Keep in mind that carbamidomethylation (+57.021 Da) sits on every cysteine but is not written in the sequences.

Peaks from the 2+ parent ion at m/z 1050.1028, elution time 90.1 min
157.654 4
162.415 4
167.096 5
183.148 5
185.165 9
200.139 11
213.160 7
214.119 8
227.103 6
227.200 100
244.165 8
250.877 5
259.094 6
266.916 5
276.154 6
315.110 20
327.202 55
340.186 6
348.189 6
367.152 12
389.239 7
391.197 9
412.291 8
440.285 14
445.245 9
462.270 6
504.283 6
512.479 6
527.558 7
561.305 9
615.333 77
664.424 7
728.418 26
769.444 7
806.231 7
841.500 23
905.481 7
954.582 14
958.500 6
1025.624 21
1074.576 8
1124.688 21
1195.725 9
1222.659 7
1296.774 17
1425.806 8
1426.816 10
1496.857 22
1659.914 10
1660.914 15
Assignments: 276.154 (y2 +EK), 389.239 (y3 +L), 615.333 (y5 +PE), 728.418 (y6 +L), 841.500 (y7 +L), 954.582 (y8 +L), 1025.624 (y9 +A), 1124.688 (y10 +V), 1195.725 (y11 +A), 1296.774 (y12 +T), 1425.806 (y13 +E), 1496.857 (y14 +A), 1659.914 (y15 +Y), 213.160 (b2 +IV), 327.202 (b3 +N), 440.285 (b4 +L), 1074.576 (b10), 185.165 (a2), 412.291 (a4), 214.119 (VN internal), 227.103 (PE internal), 340.186 (LPE internal), 348.189 (LYA internal), 391.197 (NLY internal), 1426.816 (y13+i), 1660.914 (y15+i)
Rank 1: IVNLYAETAVALLLPELEK, probability 0.99
Calculated monoisotopic mass: 2098.1926 Da; Mass error: -0.7 ppm; Intensity explained: 61%; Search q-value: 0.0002; From protein: Lethal (3) 80Fj, isoform A (l(3)80Fj, Q7PLL6); Residues: 1762-1780; Organism: Drosophila melanogaster; Measured neutral mass: 2098.191 Da; Order not fixed by the main ion series: I1-V2, P15-E16, E18-K19

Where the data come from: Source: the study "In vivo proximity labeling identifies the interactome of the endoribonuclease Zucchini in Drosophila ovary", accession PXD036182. The sample material stems from Drosophila melanogaster. Recorded for this sample: material: ovary; extract: streptavidin-enriched biotinylated peptides. Digestion was done with trypsin. Note that the data were acquired on Orbitrap Eclipse with HCD fragmentation.